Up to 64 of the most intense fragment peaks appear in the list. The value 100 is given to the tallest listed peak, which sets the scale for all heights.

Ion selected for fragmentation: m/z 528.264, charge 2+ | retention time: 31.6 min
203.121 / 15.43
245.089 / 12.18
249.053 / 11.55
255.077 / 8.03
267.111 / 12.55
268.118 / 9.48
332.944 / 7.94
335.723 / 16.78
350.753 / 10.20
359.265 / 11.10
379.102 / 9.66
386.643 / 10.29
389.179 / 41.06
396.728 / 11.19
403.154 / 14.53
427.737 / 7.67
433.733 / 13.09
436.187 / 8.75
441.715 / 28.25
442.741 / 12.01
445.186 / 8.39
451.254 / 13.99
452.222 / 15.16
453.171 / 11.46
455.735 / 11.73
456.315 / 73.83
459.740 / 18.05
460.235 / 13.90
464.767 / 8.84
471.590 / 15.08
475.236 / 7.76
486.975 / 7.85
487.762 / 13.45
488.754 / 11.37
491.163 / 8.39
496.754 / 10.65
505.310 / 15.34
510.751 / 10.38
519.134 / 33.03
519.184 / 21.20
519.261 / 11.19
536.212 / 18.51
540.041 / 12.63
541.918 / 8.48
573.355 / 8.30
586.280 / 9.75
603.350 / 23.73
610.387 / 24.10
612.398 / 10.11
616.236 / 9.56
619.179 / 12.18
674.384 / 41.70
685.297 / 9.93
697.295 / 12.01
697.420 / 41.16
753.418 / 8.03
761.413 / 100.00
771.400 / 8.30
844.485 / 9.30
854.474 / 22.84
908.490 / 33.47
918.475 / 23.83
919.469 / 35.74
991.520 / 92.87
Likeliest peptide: M[+15.9949]FSAM[+15.9949]PVIK
Estimated confidence: 0.99
Mods: oxidation on M1 and oxidation on M5; Intensity explained: 38%; Cleavages seen: 6 of 8; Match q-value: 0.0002; Species: Bos taurus
Fragment assignments:
267.111  a2
359.265  y3
389.179  b4-CH4SO
453.171  b4
456.315  y4
519.261  prec-H2O++
536.212  b5-CH4SO
603.350  y5
610.387  y6-CH4SO
674.384  y6
697.420  y7-CH4SO
761.413  y7
844.485  y8-CH4SO
908.490  y8

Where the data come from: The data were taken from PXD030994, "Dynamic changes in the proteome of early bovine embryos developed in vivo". The sample was obtained from Bos taurus. The protease here was trypsin. Data were collected on timsTOF Pro.